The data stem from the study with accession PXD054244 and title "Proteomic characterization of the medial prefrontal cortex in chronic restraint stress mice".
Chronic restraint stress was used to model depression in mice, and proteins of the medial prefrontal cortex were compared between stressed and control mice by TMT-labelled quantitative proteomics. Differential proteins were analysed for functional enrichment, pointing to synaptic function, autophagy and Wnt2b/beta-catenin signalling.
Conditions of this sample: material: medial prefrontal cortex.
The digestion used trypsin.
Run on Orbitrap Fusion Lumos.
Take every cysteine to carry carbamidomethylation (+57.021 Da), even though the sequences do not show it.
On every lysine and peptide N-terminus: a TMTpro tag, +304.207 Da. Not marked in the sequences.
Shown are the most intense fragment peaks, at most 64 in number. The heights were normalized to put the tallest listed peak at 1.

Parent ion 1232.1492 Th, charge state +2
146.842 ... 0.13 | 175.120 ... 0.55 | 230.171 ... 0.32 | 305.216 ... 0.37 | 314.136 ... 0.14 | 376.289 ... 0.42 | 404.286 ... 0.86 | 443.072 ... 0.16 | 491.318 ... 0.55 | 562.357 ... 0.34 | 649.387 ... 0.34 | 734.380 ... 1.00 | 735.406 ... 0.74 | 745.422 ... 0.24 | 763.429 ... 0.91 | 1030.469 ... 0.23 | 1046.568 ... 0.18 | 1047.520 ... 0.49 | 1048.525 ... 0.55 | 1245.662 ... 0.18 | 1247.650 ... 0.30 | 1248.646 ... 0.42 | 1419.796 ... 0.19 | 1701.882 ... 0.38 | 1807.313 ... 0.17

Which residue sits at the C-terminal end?
R = arginine.

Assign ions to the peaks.
y6 = 734.380; b5 = 763.429; b1 = 404.286; y1 = 175.120; y9 isotope = 1048.525; b2 = 491.318; y9 = 1047.520; y11 isotope = 1248.646; a1 = 376.289; intact tag = 305.216; b3 = 562.357; b4 = 649.387; y11 = 1247.650; b5-18 = 745.422; b7 = 1046.568; internal-PSE = 314.136

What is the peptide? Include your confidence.
VSASNPWGISLPSEPSEFVR 99%

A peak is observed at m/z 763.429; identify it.
mz=763.429; ion=b5; description=the first 5 residues (VSASN), charge 1+

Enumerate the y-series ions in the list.
y1, y6, y9 and y11.

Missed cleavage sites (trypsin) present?
No site was missed.